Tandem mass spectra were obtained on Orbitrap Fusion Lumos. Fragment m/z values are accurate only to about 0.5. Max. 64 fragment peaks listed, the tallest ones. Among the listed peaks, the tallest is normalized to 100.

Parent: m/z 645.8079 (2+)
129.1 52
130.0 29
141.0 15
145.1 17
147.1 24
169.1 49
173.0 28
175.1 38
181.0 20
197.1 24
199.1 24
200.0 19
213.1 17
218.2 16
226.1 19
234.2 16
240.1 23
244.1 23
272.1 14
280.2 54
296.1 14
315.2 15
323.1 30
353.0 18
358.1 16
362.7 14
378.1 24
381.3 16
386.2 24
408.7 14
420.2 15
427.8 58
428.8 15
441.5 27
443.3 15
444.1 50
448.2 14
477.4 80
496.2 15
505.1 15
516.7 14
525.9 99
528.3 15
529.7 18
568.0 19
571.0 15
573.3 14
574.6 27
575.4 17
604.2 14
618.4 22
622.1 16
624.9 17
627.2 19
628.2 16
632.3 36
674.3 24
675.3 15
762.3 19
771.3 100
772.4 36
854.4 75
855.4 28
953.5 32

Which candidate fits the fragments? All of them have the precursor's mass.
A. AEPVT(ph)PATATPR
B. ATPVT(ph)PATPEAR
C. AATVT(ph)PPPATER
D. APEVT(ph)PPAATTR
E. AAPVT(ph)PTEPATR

E
b and y ions that find a matching peak: 5 for A, 4 for B, 4 for C, 5 for D and 9 for E.

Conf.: 99%
Peak identities: 175.1 [y(1)], 240.1 [b(3)], 386.2 [y(7)++], 427.8 [y(8)-H3PO4++], 444.1 [y(4)], 573.3 [y(5)], 674.3 [y(6)], 771.3 [y(7)], 772.4 [y(7) 13C], 854.4 [y(8)-H3PO4], 855.4 [y(8)-H3PO4 13C], 953.5 [y(9)-H3PO4]